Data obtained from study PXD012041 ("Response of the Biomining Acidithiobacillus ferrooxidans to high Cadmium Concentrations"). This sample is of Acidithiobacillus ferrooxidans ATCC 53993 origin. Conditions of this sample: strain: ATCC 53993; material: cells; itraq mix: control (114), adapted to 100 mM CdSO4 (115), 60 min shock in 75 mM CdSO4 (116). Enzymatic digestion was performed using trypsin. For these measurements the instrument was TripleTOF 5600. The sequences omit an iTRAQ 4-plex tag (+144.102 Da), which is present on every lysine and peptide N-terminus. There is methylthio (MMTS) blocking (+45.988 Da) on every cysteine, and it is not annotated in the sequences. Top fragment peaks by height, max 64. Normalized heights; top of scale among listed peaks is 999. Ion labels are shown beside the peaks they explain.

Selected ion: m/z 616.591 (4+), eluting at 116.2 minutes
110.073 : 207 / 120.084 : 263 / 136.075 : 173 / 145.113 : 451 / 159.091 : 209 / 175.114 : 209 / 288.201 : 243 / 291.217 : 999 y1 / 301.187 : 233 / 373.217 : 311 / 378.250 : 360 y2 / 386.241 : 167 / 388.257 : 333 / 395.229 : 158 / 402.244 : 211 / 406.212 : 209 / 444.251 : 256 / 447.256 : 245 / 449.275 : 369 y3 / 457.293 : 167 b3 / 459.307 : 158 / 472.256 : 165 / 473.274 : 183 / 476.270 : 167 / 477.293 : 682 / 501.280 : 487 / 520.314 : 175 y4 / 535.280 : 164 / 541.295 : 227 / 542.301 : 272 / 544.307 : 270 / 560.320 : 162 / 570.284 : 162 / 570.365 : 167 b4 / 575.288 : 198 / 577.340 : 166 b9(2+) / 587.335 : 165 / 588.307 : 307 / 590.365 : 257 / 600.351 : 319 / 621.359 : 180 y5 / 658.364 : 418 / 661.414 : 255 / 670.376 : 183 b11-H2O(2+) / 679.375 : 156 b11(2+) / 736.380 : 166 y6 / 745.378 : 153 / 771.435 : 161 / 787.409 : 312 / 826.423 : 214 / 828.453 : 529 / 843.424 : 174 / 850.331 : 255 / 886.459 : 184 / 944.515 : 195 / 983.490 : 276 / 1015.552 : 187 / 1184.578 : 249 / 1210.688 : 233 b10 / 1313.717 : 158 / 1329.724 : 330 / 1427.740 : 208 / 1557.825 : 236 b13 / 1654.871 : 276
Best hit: LAQLALRQDGFAEAVDTAASK (confidence 99%)
Modified residues: only the fixed ones
Formula: C102[13C]6H179N29[15N]2O34
Explained intensity: 22%
Backbone bonds with an ion: 12 of 20
Protein match: Beta-ketoacyl-ACP synthase (DN052_03685, A0A2W1KJZ7)
Location: 72-92
Species: Acidithiobacillus ferrooxidans
Neutral mass: 2462.335 Da
Residues whose order the peaks leave open: L1-Q3, A5-D9, A12-E13, A14-V15